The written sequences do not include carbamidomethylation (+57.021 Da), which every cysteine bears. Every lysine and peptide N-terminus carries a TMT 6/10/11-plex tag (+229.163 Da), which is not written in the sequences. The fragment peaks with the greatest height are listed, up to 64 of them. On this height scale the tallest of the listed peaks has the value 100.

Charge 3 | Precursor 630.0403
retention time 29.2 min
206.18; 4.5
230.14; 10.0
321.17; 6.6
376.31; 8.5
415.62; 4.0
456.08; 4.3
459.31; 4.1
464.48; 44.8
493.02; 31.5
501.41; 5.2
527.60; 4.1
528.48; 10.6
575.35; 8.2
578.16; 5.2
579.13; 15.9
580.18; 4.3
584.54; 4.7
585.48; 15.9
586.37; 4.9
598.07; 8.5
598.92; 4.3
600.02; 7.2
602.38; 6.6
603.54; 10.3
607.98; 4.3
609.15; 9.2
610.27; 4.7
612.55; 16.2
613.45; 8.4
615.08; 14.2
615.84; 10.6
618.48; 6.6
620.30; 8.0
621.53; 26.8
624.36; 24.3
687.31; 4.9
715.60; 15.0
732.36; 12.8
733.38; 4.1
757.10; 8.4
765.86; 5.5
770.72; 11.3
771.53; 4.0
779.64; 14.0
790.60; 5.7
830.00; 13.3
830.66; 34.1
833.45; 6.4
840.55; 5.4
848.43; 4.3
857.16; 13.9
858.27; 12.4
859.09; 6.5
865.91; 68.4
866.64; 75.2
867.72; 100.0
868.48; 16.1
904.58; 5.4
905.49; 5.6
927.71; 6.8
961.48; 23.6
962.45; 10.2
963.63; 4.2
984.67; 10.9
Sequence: TQGSETAGPPKK
How sure: 0.99
Modified residues: only the fixed ones; Precursor mass error: -2.3 ppm; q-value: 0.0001; Protein match: Surfeit locus protein 6 (SURF6, O75683); Protein positions: 35-46; Species: Homo sapiens; Order not fixed by the main ion series: G3-E5, P10-K11
Peak labels:
- 464.48: y4^2+
- 830.66: y3
- 493.02: y5^2+
- 624.36: parent-18^3+
- 961.48: b8
- 579.13: y7^2+
- 715.60: y10^2+
- 779.64: y11^2+
- 732.36: b5
- 984.67: y5
- 528.48: y6^2+
- 962.45: b8 isotope
- 230.14: b2^2+
- 376.31: y1
- 757.10: b11^2+
- 575.35: a4
- 927.71: y4
- 833.45: b6
- 904.58: b7
- 459.31: b2
- 733.38: b5 isotope

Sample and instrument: Sample organism: Homo sapiens. Recorded for this sample: fraction: 5. The protease here was trypsin. Instrument: Orbitrap Fusion Lumos; fragmentation: CID. Expect fragment mass errors of up to 0.5 m/z.